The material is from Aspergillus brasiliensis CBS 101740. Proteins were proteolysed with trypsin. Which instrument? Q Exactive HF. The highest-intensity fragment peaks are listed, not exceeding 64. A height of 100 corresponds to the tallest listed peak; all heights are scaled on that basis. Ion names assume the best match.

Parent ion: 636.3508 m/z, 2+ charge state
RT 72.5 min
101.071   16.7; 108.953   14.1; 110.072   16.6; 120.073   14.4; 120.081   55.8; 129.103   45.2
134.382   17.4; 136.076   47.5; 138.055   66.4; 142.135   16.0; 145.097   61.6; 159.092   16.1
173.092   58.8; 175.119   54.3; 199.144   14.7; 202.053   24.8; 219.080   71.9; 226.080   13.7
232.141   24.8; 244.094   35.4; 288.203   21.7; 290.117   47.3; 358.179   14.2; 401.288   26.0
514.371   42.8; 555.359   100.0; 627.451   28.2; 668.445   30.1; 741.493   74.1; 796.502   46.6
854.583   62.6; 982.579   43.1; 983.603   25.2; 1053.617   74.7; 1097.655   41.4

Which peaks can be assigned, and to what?
101.071 imm(Q); 159.092 imm(W); 175.119 y1; 219.080 b2; 232.141 y2; 290.117 b3; 555.359 y5; 668.445 y6; 796.502 y7; 982.579 y8; 1053.617 y9

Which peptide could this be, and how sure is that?
AM(+15.99)AWQIPLIGR [firm, 99%]

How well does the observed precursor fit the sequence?
A theoretical m/z of 636.3501 puts the error at +1.1 ppm.

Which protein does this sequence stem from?
Fatty acid synthase subunit beta (ASPBRDRAFT_194025, A0A1L9UV02), residues 669 to 679.